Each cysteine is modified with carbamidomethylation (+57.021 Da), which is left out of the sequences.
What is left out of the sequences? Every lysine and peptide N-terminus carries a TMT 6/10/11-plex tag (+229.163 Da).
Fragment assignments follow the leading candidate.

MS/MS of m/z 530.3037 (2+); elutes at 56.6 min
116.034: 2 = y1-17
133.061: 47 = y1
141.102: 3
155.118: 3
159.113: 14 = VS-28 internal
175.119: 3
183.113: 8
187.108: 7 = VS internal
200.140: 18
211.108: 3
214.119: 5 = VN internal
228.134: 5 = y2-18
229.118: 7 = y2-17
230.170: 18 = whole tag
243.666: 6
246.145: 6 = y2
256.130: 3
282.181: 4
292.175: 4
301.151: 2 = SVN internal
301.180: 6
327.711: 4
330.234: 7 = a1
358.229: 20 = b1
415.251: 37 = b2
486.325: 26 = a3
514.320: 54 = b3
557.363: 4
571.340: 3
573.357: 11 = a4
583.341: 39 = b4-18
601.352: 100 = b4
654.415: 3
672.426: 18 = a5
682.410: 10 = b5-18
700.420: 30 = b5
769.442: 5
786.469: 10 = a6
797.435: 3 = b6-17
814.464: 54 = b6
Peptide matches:
  QGVSVNLN - 0.99
Modified residues: only the fixed ones | Elemental formula: C42[13C]4H79N12[15N]O15 | Precursor error: +0.5 ppm | Backbone bonds with an ion: 7 of 7 | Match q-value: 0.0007 | Precursor neutral mass: 1058.593 Da | Order not shown by the fragments: none

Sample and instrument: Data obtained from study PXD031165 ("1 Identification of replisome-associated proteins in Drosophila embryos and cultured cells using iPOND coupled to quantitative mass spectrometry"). The sample was sourced from Drosophila melanogaster. Sample details: extract: iPOND streptavidin pull-down of EdU-labelled nascent chromatin; multiplexed conditions: EdU pulse and thymidine chase replicates. enzyme=trypsin. MS/MS fragmentation: HCD.